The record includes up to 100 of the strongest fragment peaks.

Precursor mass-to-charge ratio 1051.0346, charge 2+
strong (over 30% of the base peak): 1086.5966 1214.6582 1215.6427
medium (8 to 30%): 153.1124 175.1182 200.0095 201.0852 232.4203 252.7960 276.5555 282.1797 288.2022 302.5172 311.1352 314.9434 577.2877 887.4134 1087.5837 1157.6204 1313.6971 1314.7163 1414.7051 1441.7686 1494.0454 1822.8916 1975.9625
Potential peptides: {"AELGDSSQVGAPMSGVVVEIR": 0.90}
Modifications: none; Elemental formula: C88H149N25O32S; Monoisotopic mass: 2100.0521 Da; Precursor error: +1.2 ppm; Share of listed intensity explained: 49%; Backbone bonds with an ion: 7 of 20; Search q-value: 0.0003
Fragment annotation:
m/z 175.12: y1
m/z 288.20: y2
m/z 1086.60: y10
m/z 1157.62: y11
m/z 1214.66: y12
m/z 1441.77: y14
m/z 201.09: b2
m/z 887.41: b9

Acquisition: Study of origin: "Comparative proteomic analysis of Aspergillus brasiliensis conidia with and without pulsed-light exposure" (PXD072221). The material is from Aspergillus brasiliensis CBS 101740. Sample conditions: strain: CBS 101740; material: conidia; treatment: untreated control; dose: 0 J/cm2. Peptides were produced with trypsin as the protease. Which instrument? Q Exactive HF.